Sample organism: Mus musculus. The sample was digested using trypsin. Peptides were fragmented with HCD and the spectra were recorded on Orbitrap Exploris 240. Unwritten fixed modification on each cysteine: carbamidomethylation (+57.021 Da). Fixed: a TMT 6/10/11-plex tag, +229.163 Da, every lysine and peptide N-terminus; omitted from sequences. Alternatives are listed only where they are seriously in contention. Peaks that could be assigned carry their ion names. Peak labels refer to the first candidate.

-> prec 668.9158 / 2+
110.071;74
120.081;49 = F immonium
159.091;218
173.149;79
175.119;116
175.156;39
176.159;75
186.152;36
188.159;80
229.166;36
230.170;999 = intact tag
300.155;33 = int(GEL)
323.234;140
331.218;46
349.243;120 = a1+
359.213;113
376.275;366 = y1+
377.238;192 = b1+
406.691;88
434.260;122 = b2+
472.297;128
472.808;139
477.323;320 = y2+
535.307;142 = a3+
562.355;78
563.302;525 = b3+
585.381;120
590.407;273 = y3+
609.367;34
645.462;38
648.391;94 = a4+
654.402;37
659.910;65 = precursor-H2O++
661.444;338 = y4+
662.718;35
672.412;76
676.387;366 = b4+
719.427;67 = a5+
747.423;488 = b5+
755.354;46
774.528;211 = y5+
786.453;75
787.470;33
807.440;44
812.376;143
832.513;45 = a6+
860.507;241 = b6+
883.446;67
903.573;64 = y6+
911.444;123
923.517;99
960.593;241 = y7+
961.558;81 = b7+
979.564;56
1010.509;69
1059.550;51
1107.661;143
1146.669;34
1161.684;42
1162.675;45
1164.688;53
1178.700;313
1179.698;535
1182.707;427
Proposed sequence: FGELALTK, 0.99
Theoretical neutral mass: 1335.8168 Da; Intensity explained: 56%; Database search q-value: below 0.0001; Source protein: Trifunctional enzyme subunit alpha, mitochondrial (Hadha, Q8BMS1); Residues: 327-334; Measured neutral mass: 1335.817 Da; Order not shown by the fragments: none